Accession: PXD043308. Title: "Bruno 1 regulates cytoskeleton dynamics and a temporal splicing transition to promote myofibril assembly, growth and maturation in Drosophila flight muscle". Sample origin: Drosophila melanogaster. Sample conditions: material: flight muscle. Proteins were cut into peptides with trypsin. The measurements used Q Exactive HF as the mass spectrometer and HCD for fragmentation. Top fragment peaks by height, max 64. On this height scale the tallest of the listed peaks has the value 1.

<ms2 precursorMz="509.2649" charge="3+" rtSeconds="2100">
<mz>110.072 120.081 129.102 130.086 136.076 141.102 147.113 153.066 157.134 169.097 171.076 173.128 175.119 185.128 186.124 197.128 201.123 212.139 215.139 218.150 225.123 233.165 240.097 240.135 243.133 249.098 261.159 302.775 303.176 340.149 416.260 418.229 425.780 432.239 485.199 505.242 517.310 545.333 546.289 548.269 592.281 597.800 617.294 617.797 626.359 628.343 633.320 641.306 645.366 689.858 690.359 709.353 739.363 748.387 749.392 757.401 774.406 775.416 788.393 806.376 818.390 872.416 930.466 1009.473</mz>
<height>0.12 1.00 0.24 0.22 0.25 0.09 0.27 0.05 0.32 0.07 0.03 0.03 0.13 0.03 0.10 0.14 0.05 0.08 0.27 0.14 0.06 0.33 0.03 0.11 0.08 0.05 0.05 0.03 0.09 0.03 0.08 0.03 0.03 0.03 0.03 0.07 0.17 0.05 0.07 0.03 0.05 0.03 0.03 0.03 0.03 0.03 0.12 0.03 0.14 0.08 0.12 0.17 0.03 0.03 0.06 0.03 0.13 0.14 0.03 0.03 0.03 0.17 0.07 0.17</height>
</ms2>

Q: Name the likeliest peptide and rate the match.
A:
- FLAK(+57.02)HYYNEGVK | probable

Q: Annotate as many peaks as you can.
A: 110.07 = immonium H | 120.08 = immonium F | 129.10 = y(1)-H2O | 130.09 = y(1)-NH3 | 136.08 = immonium Y | 147.11 = y(1) | 157.13 = internal LA-CO | 185.13 = internal LA | 233.17 = a(2) | 261.16 = b(2) | 505.24 = y(8)++ | 517.31 = b(4) | 546.29 = y(5) | 597.80 = y(9)++ | 633.32 = y(10)++ | 689.86 = y(11)++ | 690.36 = y(11)++ iso1 | 709.35 = y(6) | 872.42 = y(7) | 1009.47 = y(8)

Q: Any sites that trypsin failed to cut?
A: No missed cleavages.

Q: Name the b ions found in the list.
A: b2 and b4.

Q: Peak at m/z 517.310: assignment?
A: The annotation at m/z 517.310 is b(4), which stands for the first 4 residues (FLAK), charge 1+.

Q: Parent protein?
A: MICOS complex subunit MIC13 homolog QIL1 (QIL1, Q9VVH3), residues 68 to 79.